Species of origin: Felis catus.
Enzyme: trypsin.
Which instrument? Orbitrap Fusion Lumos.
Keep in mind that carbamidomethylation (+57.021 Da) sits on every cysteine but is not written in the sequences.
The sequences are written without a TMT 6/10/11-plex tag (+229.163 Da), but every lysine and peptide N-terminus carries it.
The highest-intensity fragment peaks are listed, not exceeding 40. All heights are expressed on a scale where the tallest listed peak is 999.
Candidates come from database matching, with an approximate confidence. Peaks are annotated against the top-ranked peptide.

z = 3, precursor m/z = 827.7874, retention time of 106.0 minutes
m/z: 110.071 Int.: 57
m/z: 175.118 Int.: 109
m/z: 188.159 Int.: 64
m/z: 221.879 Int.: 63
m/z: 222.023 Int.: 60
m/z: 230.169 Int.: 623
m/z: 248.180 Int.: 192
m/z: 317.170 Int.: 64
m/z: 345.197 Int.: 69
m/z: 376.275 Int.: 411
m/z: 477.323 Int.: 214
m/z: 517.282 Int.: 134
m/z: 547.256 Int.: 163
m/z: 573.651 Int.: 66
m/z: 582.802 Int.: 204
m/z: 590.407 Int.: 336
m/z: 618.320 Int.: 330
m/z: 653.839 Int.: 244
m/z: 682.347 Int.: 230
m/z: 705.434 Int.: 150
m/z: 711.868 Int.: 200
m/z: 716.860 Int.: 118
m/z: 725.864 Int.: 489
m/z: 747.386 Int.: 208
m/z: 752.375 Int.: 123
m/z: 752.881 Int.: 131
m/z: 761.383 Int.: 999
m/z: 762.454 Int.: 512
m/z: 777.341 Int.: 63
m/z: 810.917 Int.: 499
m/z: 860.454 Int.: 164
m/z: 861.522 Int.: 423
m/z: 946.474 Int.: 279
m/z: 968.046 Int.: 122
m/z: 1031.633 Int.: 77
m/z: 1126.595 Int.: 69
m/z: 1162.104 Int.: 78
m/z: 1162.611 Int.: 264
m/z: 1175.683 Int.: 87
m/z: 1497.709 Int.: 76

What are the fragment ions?
376.275 [y1], 477.323 [y2], 590.407 [y3], 705.434 [y4], 762.454 [y5], 861.522 [y6], 1031.633 [y8], 1175.683 [y10], 968.046 [y15^2], 345.197 [b1], 547.256 [b3], 517.282 [b5^2], 582.802 [b6^2], 618.320 [b7^2], 653.839 [b8^2], 682.347 [b9^2], 725.864 [b10^2], 761.383 [b11^2], 810.917 [b12^2], 860.454 [b13^2], 946.474 [b15^2], 716.860 [b10-H2O^2], 752.375 [b11-H2O^2], 230.169 [whole tag], 752.881 [b11-H2O^2 M+1]

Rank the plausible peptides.
1) DSDKEMAAGSAVVGDITK (99%)

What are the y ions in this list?
y1, y2, y3, y4, y5, y6, y8, y10 and y15.

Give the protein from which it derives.
A kinase-anchoring proteins AKAP-5 and AKAP-12 calmodulin (CaM)-binding domain-containing protein (AKAP12, A0ABI7Y1Y1), residues 21 to 38.

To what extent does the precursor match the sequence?
The error is +0.1 ppm relative to the theoretical m/z of 827.7873.